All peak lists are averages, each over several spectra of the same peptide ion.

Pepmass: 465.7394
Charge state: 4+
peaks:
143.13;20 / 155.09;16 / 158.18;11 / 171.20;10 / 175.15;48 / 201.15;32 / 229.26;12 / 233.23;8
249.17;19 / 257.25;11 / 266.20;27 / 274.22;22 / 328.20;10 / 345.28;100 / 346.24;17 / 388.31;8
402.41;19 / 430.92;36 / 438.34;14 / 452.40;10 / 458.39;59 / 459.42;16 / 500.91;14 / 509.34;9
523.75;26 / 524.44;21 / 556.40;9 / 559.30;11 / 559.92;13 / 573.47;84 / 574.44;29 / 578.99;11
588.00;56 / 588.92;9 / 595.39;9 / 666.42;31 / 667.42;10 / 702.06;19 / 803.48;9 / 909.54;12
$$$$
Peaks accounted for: y3+ 345.28 | y5+ 573.47 | y4+ 458.39 | b12++ 588.00 | y1+ 175.15 | b8++ 430.92 | b6+ 666.42 | y5+ M+1 574.44 | b2+ 266.20 | y2+ 274.22 | b14++ 702.06 | b2-NH3+ 249.17 | b7++ 402.41 | y4+ M+1 459.42 | y10++ 500.91 | b11++ 559.30 | b12-H2O++ 578.99 | y2-NH3+ 257.25 | y1-NH3+ 158.18 | b6+ M+1 667.42 | b5+ 595.39 | y5-NH3+ 556.40 | b7+ 803.48
Best match: HQSELAHGAN[Deamidated]AGLDIAVR [secure, 99%]
Chemical formula: C78H126N26O27
Matched intensity: 73%
Bond coverage: 12 of 17

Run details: The sample was prepared from Zea mays. Which fragmentation method? HCD. Fragment m/z values are accurate only to about 0.5.